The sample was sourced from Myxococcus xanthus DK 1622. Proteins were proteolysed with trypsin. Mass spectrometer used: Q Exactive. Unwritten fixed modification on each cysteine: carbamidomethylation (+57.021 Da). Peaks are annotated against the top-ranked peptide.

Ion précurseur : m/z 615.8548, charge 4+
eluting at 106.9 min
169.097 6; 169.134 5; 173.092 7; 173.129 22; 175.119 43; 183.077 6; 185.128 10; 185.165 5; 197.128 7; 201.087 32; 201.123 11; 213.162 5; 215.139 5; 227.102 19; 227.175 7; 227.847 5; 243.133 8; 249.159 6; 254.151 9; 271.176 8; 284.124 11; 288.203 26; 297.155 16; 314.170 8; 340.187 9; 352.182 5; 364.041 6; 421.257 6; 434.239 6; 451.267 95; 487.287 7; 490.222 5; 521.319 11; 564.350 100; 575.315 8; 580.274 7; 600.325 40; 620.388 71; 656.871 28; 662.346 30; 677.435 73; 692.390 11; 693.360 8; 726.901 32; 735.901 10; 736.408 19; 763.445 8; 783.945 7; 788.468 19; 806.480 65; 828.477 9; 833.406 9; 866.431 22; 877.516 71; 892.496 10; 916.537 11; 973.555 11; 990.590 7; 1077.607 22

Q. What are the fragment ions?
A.
169.10,internal PA
169.13,internal VP-CO
173.09,internal AE-CO
173.13,internal SL-CO
175.12,y1
183.08,internal AE-H2O
185.13,internal AL
197.13,internal VP
201.09,internal AE
201.12,internal SL
215.14,internal EL-CO
227.10,internal PE
227.18,internal LL
243.13,internal EL
271.18,y2-NH3
284.12,internal GPE
288.20,y2
297.16,internal PAQ
314.17,internal ELA
340.19,internal PEL
421.26,internal HALV
434.24,y3-NH3
451.27,y3
487.29,b10++
521.32,b5
564.35,y4
580.27,internal PAQGPE
600.33,b12++
620.39,b6
656.87,b13++
677.44,y5
692.39,b14++
726.90,b15-H2O++
735.90,b15++
806.48,y6
877.52,y7
892.50,b18++
916.54,b9
973.56,b10
990.59,y8

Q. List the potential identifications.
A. KAHALVPAQGPELASLAELLYLR (prob. 0.99)